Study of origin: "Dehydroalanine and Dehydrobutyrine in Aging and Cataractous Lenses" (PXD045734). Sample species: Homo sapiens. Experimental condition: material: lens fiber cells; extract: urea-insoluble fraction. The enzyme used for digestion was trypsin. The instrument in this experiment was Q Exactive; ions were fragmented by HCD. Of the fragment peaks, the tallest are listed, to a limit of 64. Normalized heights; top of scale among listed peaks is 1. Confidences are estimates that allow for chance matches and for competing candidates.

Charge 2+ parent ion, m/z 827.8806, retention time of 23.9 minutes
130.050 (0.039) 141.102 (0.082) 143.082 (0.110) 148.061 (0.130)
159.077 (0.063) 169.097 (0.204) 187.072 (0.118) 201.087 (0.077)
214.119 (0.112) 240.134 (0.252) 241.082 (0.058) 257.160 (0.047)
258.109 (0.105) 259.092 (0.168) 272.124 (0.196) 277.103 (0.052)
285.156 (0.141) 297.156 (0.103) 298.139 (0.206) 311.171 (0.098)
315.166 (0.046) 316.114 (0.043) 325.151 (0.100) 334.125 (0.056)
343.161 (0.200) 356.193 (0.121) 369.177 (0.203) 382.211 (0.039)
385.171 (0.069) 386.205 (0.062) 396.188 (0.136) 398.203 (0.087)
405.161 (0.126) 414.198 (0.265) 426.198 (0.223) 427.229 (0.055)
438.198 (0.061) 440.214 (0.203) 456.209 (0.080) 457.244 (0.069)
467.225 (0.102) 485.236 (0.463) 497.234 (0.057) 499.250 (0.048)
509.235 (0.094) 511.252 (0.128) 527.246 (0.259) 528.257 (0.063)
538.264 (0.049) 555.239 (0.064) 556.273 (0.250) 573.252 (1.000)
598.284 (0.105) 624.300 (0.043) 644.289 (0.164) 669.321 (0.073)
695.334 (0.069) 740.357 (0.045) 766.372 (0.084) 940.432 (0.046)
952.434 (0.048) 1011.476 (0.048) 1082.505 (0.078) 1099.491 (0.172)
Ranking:
  AAEAAAAPAESAAPAAGEE, near certain
Mods: none
Protein: Brain acid soluble protein 1 (BASP1, P80723)
Protein positions: 122-140
Neutral mass: 1653.747 Da
Termini: one end was not made by the enzyme
Identified fragments:
130.050 (0.039)(y1-H2O) 141.102 (0.082)(internal AP-CO) 143.082 (0.110)(b2) 148.061 (0.130)(y1)
159.077 (0.063)(internal SA) 169.097 (0.204)(internal AP) 187.072 (0.118)(internal GE) 201.087 (0.077)(internal AE)
214.119 (0.112)(internal AAA) 240.134 (0.252)(internal AAP) 241.082 (0.058)(unassigned) 257.160 (0.047)(unassigned)
258.109 (0.105)(internal AGE) 259.092 (0.168)(y2-H2O) 272.124 (0.196)(b3) 277.103 (0.052)(y2)
285.156 (0.141)(internal AAAA) 297.156 (0.103)(internal PAAG) 298.139 (0.206)(internal PAE) 311.171 (0.098)(internal AAAP)
315.166 (0.046)(a4) 316.114 (0.043)(y3-H2O) 325.151 (0.100)(b4-H2O) 334.125 (0.056)(y3)
343.161 (0.200)(b4) 356.193 (0.121)(unassigned) 369.177 (0.203)(internal APAE) 382.211 (0.039)(unassigned)
385.171 (0.069)(internal PAES) 386.205 (0.062)(a5) 396.188 (0.136)(b5-H2O) 398.203 (0.087)(unassigned)
405.161 (0.126)(y4) 414.198 (0.265)(b5) 426.198 (0.223)(internal PAAGE) 427.229 (0.055)(unassigned)
438.198 (0.061)(unassigned) 440.214 (0.203)(unassigned) 456.209 (0.080)(internal PAESA) 457.244 (0.069)(a6)
467.225 (0.102)(b6-H2O) 485.236 (0.463)(b6) 497.234 (0.057)(unassigned) 499.250 (0.048)(unassigned)
509.235 (0.094)(unassigned) 511.252 (0.128)(unassigned) 527.246 (0.259)(internal PAESAA) 528.257 (0.063)(unassigned)
538.264 (0.049)(b7-H2O) 555.239 (0.064)(y6-H2O) 556.273 (0.250)(b7) 573.252 (1.000)(y6)
598.284 (0.105)(unassigned) 624.300 (0.043)(unassigned) 644.289 (0.164)(y7) 669.321 (0.073)(unassigned)
695.334 (0.069)(unassigned) 740.357 (0.045)(unassigned) 766.372 (0.084)(unassigned) 940.432 (0.046)(b11)
952.434 (0.048)(unassigned) 1011.476 (0.048)(b12) 1082.505 (0.078)(b13) 1099.491 (0.172)(y12)